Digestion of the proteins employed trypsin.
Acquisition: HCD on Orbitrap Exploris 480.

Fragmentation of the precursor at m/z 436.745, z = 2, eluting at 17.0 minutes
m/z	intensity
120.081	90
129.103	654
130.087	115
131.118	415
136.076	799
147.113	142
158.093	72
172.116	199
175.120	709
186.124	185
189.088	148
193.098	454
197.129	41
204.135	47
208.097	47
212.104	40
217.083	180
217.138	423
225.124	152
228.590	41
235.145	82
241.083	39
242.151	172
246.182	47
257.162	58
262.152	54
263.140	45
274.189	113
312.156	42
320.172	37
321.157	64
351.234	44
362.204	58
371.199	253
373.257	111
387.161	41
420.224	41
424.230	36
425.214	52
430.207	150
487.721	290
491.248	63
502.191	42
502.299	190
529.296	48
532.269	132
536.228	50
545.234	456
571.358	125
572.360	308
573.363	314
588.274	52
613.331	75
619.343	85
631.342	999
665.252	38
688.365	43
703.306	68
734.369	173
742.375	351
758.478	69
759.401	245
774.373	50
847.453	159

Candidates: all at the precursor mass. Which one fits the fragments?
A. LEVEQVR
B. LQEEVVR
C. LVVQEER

B

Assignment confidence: 0.99
Annotation: 175.120: y1 +R; 274.189: y2 +V; 373.257: y3 +V; 502.299: y4 +E; 631.342: y5 +E; 759.401: y6 +Q; 242.151: b2 +LQ; 158.093: y1-NH3; 257.162: y2-NH3; 613.331: y5-H2O; 742.375: y6-NH3; 225.124: b2-NH3